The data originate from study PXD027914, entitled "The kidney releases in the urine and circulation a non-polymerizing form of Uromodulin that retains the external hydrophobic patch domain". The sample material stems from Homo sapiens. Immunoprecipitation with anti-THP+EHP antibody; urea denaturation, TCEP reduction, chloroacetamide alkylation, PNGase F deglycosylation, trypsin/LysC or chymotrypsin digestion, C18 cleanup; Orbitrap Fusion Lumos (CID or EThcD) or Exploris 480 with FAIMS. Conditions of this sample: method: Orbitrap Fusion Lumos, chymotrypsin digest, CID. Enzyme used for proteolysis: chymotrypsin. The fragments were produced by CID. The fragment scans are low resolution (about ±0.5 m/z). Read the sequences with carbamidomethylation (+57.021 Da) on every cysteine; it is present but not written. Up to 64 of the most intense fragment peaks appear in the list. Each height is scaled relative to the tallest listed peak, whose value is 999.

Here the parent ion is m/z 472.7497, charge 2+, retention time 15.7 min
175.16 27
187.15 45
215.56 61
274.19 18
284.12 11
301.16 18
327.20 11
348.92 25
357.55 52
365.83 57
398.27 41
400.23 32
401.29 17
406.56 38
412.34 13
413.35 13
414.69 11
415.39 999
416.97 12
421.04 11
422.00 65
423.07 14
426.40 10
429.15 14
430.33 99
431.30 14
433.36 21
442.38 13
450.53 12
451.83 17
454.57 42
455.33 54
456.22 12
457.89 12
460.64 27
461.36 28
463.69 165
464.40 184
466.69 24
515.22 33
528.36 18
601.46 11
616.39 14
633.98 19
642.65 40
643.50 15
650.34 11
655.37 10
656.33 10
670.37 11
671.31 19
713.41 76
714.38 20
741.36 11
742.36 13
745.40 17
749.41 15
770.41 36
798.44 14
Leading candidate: DVGQDRVR
Certainty: 0.99
Also possible: none found
Elemental formula: C37H65N15O14; Calculated monoisotopic mass: 943.4835 Da; Error: +1.4 ppm; Cleavages seen: 5 of 7; Protein's organism: Homo sapiens; Precursor neutral mass: 943.485 Da; Specificity: one end was not made by the enzyme; Residues the ladder does not order: G3-Q4, R6-V7
Matched peaks: 175.16 = y1 +R, 430.33 = y3 +RV, 365.83 = y6++ +GQD, 415.39 = y7++ +V, 400.23 = b4, 515.22 = b5 +D, 770.41 = b7 +RV, 713.41 = y6-NH3, 187.15 = a2, 463.69 = prec-H2O++, 431.30 = y3 13C, 714.38 = y6-NH3 13C